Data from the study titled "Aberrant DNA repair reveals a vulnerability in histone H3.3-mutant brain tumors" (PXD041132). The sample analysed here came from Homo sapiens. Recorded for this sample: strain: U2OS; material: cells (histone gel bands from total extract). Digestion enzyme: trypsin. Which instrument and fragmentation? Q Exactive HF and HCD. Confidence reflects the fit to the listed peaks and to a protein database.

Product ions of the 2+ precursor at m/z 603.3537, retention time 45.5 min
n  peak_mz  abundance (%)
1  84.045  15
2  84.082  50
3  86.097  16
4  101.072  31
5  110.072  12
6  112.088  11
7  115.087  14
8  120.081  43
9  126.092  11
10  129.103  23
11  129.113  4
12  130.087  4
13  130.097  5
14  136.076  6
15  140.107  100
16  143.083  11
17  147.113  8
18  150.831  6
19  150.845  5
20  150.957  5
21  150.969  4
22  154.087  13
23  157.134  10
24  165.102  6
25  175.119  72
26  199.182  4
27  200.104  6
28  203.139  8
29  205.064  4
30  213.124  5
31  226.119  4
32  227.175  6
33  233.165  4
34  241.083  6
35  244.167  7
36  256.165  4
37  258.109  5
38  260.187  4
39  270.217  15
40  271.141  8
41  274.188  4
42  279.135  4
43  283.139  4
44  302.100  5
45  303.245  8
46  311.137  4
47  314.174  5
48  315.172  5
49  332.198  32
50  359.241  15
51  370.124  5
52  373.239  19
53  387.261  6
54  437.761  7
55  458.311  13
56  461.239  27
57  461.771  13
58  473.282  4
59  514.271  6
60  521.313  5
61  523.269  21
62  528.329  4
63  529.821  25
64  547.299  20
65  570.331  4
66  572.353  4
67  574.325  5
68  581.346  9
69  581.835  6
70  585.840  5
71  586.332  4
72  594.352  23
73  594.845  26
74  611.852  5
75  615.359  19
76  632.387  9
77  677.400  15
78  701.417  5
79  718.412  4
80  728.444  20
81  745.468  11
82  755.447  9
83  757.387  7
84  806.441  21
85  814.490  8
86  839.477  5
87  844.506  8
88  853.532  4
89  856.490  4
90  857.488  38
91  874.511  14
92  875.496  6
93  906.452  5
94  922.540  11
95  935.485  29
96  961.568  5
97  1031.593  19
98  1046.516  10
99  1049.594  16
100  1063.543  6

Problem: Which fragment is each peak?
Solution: 175.12 (y1), 632.39 (y5), 745.47 (y6), 373.24 (y6 2+), 874.51 (y7), 437.76 (y7 2+), 529.82 (y8 2+), 332.20 (b2), 461.24 (b3), 574.33 (b4), 875.50 (b7), 1031.59 (b8), 528.33 (y4-NH3), 615.36 (y5-NH3), 728.44 (y6-NH3), 521.31 (y8-NH3 2+), 315.17 (b2-NH3), 857.49 (b7-H2O), 594.35 (p-H2O 2+), 594.85 (p-NH3 2+), 84.05 (Imm-E-H2O), 86.10 (Imm-L/I), 112.09 (Imm-R-NH3), 120.08 (Imm-F), 129.11 (Imm-R)

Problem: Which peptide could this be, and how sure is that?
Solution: FK(+56.03)ELSTLRR [fairly confident]

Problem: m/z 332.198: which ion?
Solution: For m/z 332.198, the assignment is b2: the first 2 residues (FK), charge 1+.

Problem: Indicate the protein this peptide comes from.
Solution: Spectrin alpha chain, non-erythrocytic 1 (SPTAN1, Q13813), residues 29 to 37.

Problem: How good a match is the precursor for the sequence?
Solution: By calculation the m/z is 603.3537, which means an error of 0.0 ppm.

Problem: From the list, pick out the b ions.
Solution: b2, b3, b4, b7 and b8.